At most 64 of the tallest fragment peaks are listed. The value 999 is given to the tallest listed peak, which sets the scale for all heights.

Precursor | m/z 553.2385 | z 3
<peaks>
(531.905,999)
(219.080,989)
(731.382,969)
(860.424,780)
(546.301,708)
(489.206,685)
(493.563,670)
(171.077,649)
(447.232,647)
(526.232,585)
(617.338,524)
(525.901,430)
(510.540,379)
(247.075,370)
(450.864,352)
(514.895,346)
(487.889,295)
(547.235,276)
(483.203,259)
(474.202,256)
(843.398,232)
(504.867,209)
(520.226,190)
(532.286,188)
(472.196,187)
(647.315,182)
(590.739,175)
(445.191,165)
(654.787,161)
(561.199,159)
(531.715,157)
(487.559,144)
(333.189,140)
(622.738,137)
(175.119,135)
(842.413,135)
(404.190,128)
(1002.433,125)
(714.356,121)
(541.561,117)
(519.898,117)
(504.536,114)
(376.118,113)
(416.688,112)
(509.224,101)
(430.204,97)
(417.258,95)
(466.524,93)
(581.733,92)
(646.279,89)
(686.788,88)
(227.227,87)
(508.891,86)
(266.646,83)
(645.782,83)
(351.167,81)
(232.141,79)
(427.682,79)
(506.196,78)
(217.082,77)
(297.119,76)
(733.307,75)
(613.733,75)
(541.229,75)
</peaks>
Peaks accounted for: [(417.258, "y3 +RNK"), (532.286, "y4 +D"), (266.646, "y4++"), (647.315, "y5 +D"), (622.738, "y9++"), (686.788, "y10++ +K"), (514.895, "y12+++ +GI"), (506.196, "b8++"), (590.739, "y9-CH4SO++"), (613.733, "y9-H2O++"), (654.787, "y10-CH4SO++"), (531.905, "parent-CH4SO+++"), (547.235, "parent-H2O+++")]
Candidate: DGIKPM(ox)WEDDRNK and a calcium ion in place of two protons (+37.947 Da), position not fixed by the fragments - possible, 40%; or something unlisted - possible, 60%

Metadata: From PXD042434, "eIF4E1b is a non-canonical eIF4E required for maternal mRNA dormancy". Organism(s): Danio rerio. Protease for the digest: trypsin. Frag. method: HCD.